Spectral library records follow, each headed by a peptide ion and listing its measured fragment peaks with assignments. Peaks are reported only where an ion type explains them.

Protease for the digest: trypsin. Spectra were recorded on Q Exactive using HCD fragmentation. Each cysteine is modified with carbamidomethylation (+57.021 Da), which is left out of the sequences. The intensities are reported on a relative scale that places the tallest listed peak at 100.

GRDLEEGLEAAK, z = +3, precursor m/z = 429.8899
129.103 100 y1-H2O
130.087 53 y1-NH3
145.098 17 y3++
147.113 90 y1
197.104 12 b2-NH3
200.139 9 y2-H2O
201.123 34 y2-NH3
218.150 27 y2
289.188 21 y3
300.157 16 EGL internal
329.157 51 b3
400.221 19 y4-H2O
414.246 20 a4
418.229 20 y4
442.240 28 b4
543.288 11 a5
571.280 27 b5
588.338 31 y6
Estimated probability: 99%

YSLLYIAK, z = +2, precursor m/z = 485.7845
129.103 22 y1-H2O
130.087 12 y1-NH3
136.076 100 imm Y
147.113 17 y1
199.181 6 LL-CO internal
200.140 4 y2-H2O
201.124 14 y2-NH3
218.151 17 y2
223.109 12 a2
227.176 7 LL internal
233.094 4 b2-H2O
249.160 10 LY-CO internal
251.103 5 b2
277.155 11 LY internal
314.208 9 y3-NH3
331.234 11 y3
346.177 4 b3-H2O
390.238 12 LLY internal
459.260 5 b4-H2O
477.272 4 b4
494.299 8 y4
607.384 9 y5
720.469 6 y6
807.504 6 y7
Estimated probability: 99%

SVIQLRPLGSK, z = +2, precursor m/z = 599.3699
129.103 34 y1-H2O
130.087 15 y1-NH3
147.113 17 y1
159.113 100 a2
187.108 47 b2
234.145 10 y2
242.150 20 y5-H2O++
291.167 12 y3
300.192 9 b3
355.199 8 PLGS internal
449.780 6 y8++
501.306 19 y5
506.320 18 y9++
511.337 5 IQLR internal
657.406 17 y6
697.438 9 b6
770.486 30 y7
880.542 7 y8-H2O
881.518 12 y8-NH3
898.548 51 y8
964.601 5 b9
994.614 7 y9-NH3
1011.631 53 y9
1051.620 6 b10
Estimated probability: 99%